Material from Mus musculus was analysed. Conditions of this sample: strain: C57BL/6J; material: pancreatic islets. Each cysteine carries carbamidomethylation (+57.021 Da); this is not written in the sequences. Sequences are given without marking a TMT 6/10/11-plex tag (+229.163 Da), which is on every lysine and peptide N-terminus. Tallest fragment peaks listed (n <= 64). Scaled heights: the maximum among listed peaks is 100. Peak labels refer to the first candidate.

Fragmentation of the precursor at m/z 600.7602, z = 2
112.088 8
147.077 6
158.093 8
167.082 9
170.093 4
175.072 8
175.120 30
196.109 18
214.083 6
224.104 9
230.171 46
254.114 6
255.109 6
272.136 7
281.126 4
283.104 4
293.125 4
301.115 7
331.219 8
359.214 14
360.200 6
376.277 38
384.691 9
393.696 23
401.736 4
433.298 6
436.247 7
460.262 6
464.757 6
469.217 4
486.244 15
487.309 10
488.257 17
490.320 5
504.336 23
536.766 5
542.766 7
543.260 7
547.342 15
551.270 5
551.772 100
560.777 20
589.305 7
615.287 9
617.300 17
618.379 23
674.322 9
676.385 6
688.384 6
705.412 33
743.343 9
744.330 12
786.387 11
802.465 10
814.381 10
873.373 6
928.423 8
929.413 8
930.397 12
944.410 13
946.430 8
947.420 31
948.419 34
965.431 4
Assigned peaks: y1 = 175.120, y3 = 360.200, b1 = 359.214, b2 = 488.257, b3 = 617.300, b4 = 674.322, y1-NH3 = 158.093, y2-NH3 = 272.136, y5-H3PO4 = 486.244, y6-H3PO4 = 615.287, y7-H3PO4 = 744.330, b5-H3PO4 = 743.343, b6-H3PO4 = 814.381, b7-H3PO4 = 928.423, a1 = 331.219, a2 = 460.262, a3 = 589.305, precursor-H3PO4^2 = 551.772, immonium R-NH3 = 112.088, whole tag = 230.171, b7-H3PO4 iso1 = 929.413
Sequence: EEEGS(ph)ANR (confidence 99%)
Modified residues: phosphorylation on S5
Chemical formula: C41[13C]4H75N13[15N]O22P
Cleavages seen: 6 of 7
Species: Mus musculus
Precursor neutral mass: 1199.506 Da